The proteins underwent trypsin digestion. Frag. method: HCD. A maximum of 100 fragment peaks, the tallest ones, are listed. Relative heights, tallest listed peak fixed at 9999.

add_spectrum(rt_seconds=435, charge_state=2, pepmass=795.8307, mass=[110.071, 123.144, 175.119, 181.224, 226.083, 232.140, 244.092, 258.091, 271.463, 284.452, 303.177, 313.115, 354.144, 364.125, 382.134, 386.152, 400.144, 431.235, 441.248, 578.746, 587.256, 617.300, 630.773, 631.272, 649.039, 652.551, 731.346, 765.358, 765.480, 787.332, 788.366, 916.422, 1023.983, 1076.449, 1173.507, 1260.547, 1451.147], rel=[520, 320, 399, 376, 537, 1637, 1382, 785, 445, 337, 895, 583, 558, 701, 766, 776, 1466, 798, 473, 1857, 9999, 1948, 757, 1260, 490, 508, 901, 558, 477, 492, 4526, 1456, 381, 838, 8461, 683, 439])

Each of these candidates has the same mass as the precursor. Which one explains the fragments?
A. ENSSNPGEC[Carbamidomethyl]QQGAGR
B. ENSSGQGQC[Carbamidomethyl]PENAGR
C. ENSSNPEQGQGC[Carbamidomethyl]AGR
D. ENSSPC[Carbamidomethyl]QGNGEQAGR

Candidate D. b and y ions matched to peaks: 8 for A, 8 for B, 8 for C and 14 for D.

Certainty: 99%
Labelled peaks:
ion	m/z
y1	175.12
b2-H2O	226.08
y2	232.14
b2	244.09
PC[Carbamidomethyl] internal	258.09
y3	303.18
b3-H2O	313.12
PC[Carbamidomethyl]Q internal	386.15
b4-H2O	400.14
y4	431.24
y11-NH3 2+	578.75
y11 2+	587.26
y6	617.30
y12 2+	630.77
y7	731.35
y8	788.37
y9	916.42
y10	1076.45
y11	1173.51
y12	1260.55